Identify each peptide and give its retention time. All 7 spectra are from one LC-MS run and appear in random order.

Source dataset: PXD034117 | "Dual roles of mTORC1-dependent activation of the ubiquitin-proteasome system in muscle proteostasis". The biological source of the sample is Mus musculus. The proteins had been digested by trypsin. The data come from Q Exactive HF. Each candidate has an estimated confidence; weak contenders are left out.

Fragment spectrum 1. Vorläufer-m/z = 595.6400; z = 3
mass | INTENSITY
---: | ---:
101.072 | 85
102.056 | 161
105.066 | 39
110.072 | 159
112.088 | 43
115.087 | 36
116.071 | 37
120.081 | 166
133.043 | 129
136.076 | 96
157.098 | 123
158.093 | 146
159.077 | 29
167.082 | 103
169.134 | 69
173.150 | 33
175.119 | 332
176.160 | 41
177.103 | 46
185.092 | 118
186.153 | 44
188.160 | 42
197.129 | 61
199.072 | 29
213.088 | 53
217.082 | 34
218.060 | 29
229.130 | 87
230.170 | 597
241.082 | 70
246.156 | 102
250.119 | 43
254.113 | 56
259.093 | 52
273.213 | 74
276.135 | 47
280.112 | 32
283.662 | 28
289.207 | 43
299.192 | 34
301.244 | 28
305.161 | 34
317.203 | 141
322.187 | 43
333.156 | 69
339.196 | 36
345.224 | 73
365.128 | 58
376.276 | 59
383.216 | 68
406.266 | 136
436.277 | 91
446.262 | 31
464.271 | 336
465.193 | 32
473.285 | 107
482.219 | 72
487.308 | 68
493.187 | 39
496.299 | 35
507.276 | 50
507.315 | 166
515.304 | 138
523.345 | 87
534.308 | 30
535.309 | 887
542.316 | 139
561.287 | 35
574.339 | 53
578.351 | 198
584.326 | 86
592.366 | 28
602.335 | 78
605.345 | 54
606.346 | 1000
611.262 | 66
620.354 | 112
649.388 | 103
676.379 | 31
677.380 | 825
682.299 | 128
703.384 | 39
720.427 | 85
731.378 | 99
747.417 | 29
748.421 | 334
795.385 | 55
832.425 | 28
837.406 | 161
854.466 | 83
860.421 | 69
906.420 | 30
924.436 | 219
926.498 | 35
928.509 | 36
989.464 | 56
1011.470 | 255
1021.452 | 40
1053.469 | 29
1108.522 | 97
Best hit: [+229.1629]-SFAAAPSSC[+57.0215]GFQVAR - almost certain, 99%
Annotation:
101.07 → Q immonium
112.09 → R-NH3 immonium
120.08 → F immonium
133.04 → C(cam) immonium
157.10 → int. PS-CO
158.09 → y1-NH3
167.08 → int. PS-H2O
175.12 → y1
185.09 → int. PS
218.06 → int. C[+57.0215]G
229.13 → y2-NH3
230.17 → whole tag
246.16 → y2
276.14 → int. FQ
289.21 → a1
317.20 → b1
333.16 → int. GFQ
345.22 → y3
365.13 → int. C[+57.0215]GF
436.28 → a2
446.26 → b2-H2O
464.27 → b2
473.29 → y4
493.19 → int. C[+57.0215]GFQ
507.32 → a3
535.31 → b3
578.35 → a4
606.35 → b4
620.35 → y5
649.39 → a5
677.38 → b5
837.41 → y7
906.42 → y8-H2O
924.44 → y8
1011.47 → y9
1108.52 → b9
tR = 47.5 min

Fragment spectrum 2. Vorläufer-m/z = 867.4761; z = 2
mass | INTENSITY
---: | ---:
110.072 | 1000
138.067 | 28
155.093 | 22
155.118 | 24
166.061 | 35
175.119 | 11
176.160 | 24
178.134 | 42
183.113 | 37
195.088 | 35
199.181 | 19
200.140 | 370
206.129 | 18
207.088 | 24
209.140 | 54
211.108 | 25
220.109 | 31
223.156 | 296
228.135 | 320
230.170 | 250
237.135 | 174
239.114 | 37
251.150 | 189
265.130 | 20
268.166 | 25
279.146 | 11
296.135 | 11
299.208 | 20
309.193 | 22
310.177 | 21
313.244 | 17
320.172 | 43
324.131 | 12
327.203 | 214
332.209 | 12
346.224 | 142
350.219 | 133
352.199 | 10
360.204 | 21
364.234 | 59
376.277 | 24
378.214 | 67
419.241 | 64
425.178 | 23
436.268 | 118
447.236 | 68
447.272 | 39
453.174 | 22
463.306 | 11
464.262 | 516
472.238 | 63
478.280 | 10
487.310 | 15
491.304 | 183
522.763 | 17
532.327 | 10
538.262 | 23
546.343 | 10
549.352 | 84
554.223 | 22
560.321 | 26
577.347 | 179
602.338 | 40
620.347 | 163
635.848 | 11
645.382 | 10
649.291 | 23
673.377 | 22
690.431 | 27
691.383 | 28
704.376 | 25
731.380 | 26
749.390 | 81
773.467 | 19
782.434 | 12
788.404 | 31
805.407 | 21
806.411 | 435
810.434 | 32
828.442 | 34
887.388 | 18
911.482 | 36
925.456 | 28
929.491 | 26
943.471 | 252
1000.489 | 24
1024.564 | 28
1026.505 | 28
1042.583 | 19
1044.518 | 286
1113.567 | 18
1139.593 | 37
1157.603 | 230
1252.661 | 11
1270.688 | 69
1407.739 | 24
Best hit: NLVHIITHGEEK[+229.1629]D - almost certain, 99%
Annotation:
110.07 → H immonium
195.09 → int. HG
200.14 → a2
209.14 → int. VH-CO
211.11 → b2-NH3
223.16 → int. HI-CO
228.14 → b2
230.17 → whole tag
237.14 → int. VH
239.11 → int. TH
251.15 → int. HI
296.14 → int. THG
299.21 → a3
309.19 → b3-H2O
310.18 → b3-NH3
324.13 → int. HGE
327.20 → b3
350.22 → int. LVH
352.20 → int. ITH
364.23 → int. HII
425.18 → int. THGE
436.27 → a4
447.24 → b4-NH3
453.17 → int. HGEE
463.31 → int. LVHI
464.26 → b4
472.24 → y6^2+
487.31 → int. EK[+229.1629]
491.30 → y2
522.76 → y7^2+
549.35 → a5
560.32 → b5-NH3
577.35 → b5
602.34 → y3-H2O
620.35 → y3
635.85 → y9^2+
673.38 → int. GEEK[+229.1629]
690.43 → b6
704.38 → y10^2+
731.38 → y4-H2O
749.39 → y4
773.47 → b7-H2O
788.40 → y5-H2O
806.41 → y5
925.46 → y6-H2O
943.47 → y6
1026.51 → y7-H2O
1044.52 → y7
1139.59 → y8-H2O
1157.60 → y8
1270.69 → y9
1407.74 → y10
tR = 32.6 min

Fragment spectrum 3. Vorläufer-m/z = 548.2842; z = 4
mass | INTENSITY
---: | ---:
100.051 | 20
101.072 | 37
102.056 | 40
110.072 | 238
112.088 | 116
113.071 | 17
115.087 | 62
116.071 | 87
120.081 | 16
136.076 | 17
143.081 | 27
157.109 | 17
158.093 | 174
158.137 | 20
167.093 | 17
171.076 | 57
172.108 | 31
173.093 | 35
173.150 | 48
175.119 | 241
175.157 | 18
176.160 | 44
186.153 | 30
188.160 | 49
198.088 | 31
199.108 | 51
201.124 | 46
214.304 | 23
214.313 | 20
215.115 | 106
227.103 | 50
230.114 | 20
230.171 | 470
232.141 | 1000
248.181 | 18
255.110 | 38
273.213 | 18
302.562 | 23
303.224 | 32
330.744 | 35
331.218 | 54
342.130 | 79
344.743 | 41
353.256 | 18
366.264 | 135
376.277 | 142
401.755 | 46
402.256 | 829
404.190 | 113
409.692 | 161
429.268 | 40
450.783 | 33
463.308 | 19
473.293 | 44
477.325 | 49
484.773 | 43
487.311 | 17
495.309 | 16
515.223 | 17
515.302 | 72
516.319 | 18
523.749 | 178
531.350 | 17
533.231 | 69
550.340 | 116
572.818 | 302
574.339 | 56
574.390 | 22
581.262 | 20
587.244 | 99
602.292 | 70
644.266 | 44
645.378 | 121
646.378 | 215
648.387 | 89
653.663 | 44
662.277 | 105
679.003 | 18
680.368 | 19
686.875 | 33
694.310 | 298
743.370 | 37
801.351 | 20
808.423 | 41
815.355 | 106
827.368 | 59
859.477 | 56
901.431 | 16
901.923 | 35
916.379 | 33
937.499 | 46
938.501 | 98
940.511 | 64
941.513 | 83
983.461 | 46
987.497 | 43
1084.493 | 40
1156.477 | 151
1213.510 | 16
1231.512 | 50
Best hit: [+229.1629]-TK[+229.1629]DPEDLDREEGN[+0.9840]GR - almost certain, 99%
Annotation:
102.06 → E immonium
112.09 → R-NH3 immonium
157.11 → y1-H2O
158.09 → y1-NH3
175.12 → y1
199.11 → int. PE-CO
215.12 → y2-NH3
227.10 → int. PE
230.17 → whole tag
232.14 → y2
303.22 → a1
331.22 → b1
342.13 → int. DPE
344.74 → b2^2+
402.26 → b3^2+
404.19 → y4
409.69 → y7^2+
450.78 → b4^2+
473.29 → int. K[+229.1629]D
515.22 → y5-H2O
515.30 → b5^2+
523.75 → y9^2+
533.23 → y5
572.82 → b6^2+
581.26 → y10^2+
644.27 → y6-H2O
653.66 → b13^3+
662.28 → y6
686.88 → b8^2+
694.31 → y12^2+
801.35 → y7-NH3
916.38 → y8-NH3
tR = 27.3 min

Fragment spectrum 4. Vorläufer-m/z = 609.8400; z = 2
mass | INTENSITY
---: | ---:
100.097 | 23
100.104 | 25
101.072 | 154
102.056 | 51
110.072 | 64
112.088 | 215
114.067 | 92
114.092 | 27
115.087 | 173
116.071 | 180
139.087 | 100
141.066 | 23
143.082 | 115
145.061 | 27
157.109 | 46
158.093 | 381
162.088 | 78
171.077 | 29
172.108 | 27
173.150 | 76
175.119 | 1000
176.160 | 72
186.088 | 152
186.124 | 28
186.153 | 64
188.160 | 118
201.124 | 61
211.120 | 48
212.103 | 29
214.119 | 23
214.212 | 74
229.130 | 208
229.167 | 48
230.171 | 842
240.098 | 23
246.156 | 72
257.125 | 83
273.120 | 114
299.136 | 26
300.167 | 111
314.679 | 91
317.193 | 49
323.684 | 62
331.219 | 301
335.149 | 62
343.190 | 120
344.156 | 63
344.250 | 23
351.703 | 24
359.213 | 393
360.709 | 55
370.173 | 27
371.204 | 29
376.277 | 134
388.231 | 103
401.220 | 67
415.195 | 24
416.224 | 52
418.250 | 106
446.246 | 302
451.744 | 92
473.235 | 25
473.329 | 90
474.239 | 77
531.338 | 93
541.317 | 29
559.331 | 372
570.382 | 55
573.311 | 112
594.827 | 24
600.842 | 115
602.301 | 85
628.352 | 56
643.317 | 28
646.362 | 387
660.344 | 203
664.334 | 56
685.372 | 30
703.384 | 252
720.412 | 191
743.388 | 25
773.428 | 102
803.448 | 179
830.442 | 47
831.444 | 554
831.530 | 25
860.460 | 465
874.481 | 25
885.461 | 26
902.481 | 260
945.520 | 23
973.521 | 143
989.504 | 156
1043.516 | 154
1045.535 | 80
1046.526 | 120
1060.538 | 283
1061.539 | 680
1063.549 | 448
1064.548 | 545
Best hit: [+229.1629]-ESLSGQAAAR - almost certain, 99%
Annotation:
101.07 → Q immonium
102.06 → E immonium
112.09 → R-NH3 immonium
115.09 → int. AA-CO
143.08 → int. AA
145.06 → int. SG
157.11 → y1-H2O
158.09 → y1-NH3
175.12 → y1
186.09 → int. GQ
201.12 → int. SL
214.12 → int. AAA
229.13 → y2-NH3
230.17 → whole tag
246.16 → y2
257.13 → int. GQA
273.12 → int. SGQ
300.17 → y3-NH3
317.19 → y3
331.22 → a1
344.16 → int. SGQA
359.21 → b1
371.20 → y4-NH3
388.23 → y4
418.25 → a2
446.25 → b2
531.34 → a3
541.32 → b3-H2O
559.33 → b3
573.31 → y6
628.35 → b4-H2O
643.32 → y7-NH3
646.36 → b4
660.34 → y7
685.37 → b5-H2O
703.38 → b5
773.43 → y8
803.45 → a6
831.44 → b6
860.46 → y9
874.48 → a7
885.46 → b7-NH3
902.48 → b7
945.52 → a8
973.52 → b8
tR = 20.9 min

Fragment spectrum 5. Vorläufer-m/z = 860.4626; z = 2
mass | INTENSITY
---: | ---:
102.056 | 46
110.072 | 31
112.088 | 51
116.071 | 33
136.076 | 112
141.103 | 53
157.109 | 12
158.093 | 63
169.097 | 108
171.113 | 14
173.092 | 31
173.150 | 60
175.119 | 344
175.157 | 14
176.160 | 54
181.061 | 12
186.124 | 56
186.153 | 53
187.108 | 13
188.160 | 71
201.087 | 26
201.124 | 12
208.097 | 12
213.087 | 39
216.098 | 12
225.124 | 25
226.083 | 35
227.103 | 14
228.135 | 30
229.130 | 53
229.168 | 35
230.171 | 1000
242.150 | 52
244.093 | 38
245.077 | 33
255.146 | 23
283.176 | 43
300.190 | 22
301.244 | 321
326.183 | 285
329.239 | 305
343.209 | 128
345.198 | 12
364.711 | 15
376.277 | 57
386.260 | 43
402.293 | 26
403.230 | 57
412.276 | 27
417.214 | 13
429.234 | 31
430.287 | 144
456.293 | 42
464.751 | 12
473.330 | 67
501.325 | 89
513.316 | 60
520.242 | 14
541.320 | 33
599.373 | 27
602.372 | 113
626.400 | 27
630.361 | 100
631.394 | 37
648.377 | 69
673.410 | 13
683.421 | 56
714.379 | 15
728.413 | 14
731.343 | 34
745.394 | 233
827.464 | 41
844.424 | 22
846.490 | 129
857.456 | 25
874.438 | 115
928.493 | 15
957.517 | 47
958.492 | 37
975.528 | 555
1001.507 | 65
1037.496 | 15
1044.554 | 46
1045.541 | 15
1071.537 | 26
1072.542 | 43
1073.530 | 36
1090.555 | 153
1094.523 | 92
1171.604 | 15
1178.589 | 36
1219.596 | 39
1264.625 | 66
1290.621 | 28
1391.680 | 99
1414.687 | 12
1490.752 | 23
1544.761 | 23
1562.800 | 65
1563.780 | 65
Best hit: [+229.1629]-VTAEN[+0.9840]EYGIGLPAR - almost certain, 99%
Annotation:
102.06 → E immonium
112.09 → R-NH3 immonium
136.08 → Y immonium
141.10 → int. PA-CO
157.11 → y1-H2O
158.09 → y1-NH3
169.10 → int. PA
171.11 → int. GI
173.09 → int. TA
175.12 → y1
201.09 → int. AE
228.14 → int. GIG
229.13 → y2-NH3
230.17 → whole tag
245.08 → int. EN[+0.9840]
301.24 → a1
326.18 → y3-NH3
329.24 → b1
343.21 → y3
402.29 → a2
412.28 → b2-H2O
430.29 → b2
456.29 → y4
473.33 → a3
501.33 → b3
513.32 → y5
602.37 → a4
626.40 → y6
630.36 → b4
683.42 → y7
745.39 → b5
846.49 → y8
874.44 → b6
957.52 → y9-H2O
958.49 → y9-NH3
975.53 → y9
1037.50 → b7
1072.54 → y10-H2O
1073.53 → y10-NH3
1090.56 → y10
1094.52 → b8
1219.60 → y11
1264.63 → b10
1391.68 → y13
tR = 54.3 min

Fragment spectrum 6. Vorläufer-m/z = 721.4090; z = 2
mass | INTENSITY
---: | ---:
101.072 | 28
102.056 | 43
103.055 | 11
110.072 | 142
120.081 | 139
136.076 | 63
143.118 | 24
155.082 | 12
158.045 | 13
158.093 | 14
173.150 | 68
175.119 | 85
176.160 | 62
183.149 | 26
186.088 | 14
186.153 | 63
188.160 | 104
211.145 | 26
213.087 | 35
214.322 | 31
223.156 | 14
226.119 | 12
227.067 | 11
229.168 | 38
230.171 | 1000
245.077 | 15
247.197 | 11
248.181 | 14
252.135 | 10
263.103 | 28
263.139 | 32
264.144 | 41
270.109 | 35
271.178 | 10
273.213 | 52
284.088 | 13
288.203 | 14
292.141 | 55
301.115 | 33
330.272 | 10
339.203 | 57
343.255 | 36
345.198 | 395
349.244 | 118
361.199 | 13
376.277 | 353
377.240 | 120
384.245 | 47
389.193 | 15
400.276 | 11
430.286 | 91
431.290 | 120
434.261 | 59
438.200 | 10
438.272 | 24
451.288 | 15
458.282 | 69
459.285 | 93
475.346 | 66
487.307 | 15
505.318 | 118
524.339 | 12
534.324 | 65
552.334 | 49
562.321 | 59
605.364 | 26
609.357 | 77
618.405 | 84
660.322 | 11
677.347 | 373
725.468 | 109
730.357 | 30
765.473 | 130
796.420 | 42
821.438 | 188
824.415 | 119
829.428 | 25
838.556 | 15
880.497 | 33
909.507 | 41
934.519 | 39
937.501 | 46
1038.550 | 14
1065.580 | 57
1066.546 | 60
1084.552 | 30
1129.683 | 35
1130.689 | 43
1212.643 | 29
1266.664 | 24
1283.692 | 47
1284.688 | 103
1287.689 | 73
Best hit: [+229.1629]-FGQN[+0.9840]FLEK[+229.1629] - almost certain, 99%
Annotation:
101.07 → Q immonium
102.06 → E immonium
120.08 → F immonium
230.17 → whole tag
301.12 → int. GQN[+0.9840]
349.24 → a1
376.28 → y1
377.24 → b1
434.26 → b2
487.31 → y2-H2O
505.32 → y2
534.32 → a3
562.32 → b3
618.41 → y3
660.32 → b4-NH3
677.35 → b4
765.47 → y4
796.42 → a5
824.42 → b5
880.50 → y5
909.51 → a6
937.50 → b6
1038.55 → a7
1065.58 → y7
1066.55 → b7
tR = 64.2 min

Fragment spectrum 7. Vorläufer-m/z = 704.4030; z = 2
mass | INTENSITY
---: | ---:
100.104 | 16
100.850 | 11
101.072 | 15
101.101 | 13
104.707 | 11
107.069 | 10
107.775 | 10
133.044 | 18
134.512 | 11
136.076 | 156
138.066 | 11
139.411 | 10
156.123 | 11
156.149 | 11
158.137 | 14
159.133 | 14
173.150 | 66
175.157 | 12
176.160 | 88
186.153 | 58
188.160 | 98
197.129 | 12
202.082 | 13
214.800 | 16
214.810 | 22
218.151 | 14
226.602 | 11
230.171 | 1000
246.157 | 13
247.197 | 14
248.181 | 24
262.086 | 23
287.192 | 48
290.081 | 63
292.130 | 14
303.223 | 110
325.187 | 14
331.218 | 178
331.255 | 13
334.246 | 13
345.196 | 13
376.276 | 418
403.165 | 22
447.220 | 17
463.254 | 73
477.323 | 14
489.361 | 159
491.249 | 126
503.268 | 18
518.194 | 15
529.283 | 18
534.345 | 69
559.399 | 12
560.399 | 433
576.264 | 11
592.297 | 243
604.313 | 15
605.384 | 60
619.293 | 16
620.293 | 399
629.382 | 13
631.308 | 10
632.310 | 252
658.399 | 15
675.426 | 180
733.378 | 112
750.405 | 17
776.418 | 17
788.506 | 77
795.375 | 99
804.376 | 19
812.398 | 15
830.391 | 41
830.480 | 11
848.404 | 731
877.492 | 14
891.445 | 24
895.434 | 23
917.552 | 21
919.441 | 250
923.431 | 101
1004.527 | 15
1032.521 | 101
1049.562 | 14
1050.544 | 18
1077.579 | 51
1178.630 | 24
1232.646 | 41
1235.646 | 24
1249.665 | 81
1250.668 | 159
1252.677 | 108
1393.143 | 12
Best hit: [+229.1629]-TC[+57.0215]EIDALK[+229.1629] - almost certain, 99%
Annotation:
133.04 → C(cam) immonium
230.17 → whole tag
262.09 → int. C[+57.0215]E-CO
290.08 → int. C[+57.0215]E
303.22 → a1
331.22 → b1
376.28 → y1
403.17 → int. C[+57.0215]EI
463.25 → a2
489.36 → y2
491.25 → b2
518.19 → int. C[+57.0215]EID
560.40 → y3
592.30 → a3
620.29 → b3
658.40 → y4-NH3
675.43 → y4
733.38 → b4
788.51 → y5
830.39 → b5-H2O
848.40 → b5
891.45 → a6
917.55 → y6
919.44 → b6
1004.53 → a7
1032.52 → b7
1077.58 → y7
tR = 44.0 min